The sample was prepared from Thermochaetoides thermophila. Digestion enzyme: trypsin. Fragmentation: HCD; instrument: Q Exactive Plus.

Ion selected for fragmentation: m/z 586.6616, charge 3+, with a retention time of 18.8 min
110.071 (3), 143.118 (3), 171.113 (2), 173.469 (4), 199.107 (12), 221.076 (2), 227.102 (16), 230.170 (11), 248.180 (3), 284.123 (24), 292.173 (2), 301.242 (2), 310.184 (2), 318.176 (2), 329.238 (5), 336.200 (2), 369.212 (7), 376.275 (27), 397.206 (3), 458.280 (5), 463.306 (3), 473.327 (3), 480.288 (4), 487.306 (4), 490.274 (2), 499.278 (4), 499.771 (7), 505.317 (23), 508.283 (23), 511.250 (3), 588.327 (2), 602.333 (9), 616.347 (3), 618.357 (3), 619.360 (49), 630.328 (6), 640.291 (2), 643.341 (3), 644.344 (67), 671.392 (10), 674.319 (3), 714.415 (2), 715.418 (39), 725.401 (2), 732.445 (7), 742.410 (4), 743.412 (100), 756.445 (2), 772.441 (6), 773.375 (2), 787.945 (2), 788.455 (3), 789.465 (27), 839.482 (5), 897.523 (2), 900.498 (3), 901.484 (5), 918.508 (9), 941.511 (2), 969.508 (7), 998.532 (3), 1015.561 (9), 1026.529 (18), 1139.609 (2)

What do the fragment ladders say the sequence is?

The precursor m/z of 586.6616 at charge 3+ translates to a neutral mass of 1756.963 Da.

y ions read from the C-terminal end; the starting point is water plus a proton (19.018):
y1 376.275: +357.257 = K(+229.16)
y2 505.317: +129.042 = E
y3 619.360: +114.043 = N
y4 732.445: +113.085 = L/I
y5 789.465: +57.020 = G
y6 918.508: +129.043 = E
y7 1015.561: +97.053 = P
Last y ion to MH+: 742.41 = residues left unassigned

b ladder as read from the N-terminus, with a proton (1.007) as the base:
b1 329.238: +328.231 = V with the terminal +229.16
b2 458.280: +129.042 = E
b? 644.344: +186.064 = tentatively W, or A + D, or E + G, order unknown
b? 743.412: +99.068 = V
b? 969.508: +226.096 = tentatively E + P, order unknown
b? 1026.529: +57.021 = G
b? 1139.609: +113.080 = L/I
Difference between MH+ less water and the last b ion: 600.35 = residues left unassigned

The steps fix [TMT6plex]-VE{186.064}VPEGLNEK[TMT6plex], where a mass stands for residues that they leave open. Mass does not tell L from I, so L stands for either.

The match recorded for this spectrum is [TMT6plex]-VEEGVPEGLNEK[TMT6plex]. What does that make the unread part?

186.064: EG, 186.064 by calculation
Peptide mass: 1756.961 Da (calculated).

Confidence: 0.99
Peaks accounted for: 143.118 -> int. GL-CO, 171.113 -> int. GL, 199.107 -> int. PE-CO, 227.102 -> int. PE, 230.170 -> tag ion, 284.123 -> int. PEG, 301.242 -> a1, 310.184 -> y3 2+, 329.238 -> b1, 376.275 -> y1, 397.206 -> int. PEGL, 458.280 -> b2, 487.306 -> y2-H2O, 499.278 -> y7-H2O 2+, 499.771 -> y7-NH3 2+, 505.317 -> y2, 508.283 -> y7 2+, 511.250 -> int. PEGLN, 602.333 -> y3-NH3, 616.347 -> a4, 619.360 -> y3, 640.291 -> int. PEGLNE, 644.344 -> b4, 715.418 -> y4-NH3, 725.401 -> b5-H2O, 732.445 -> y4, 743.412 -> b5, 772.441 -> y5-NH3, 789.465 -> y5, 900.498 -> y6-H2O, 901.484 -> y6-NH3, 918.508 -> y6, 941.511 -> a7, 969.508 -> b7, 998.532 -> y7-NH3, 1015.561 -> y7, 1026.529 -> b8, 1139.609 -> b9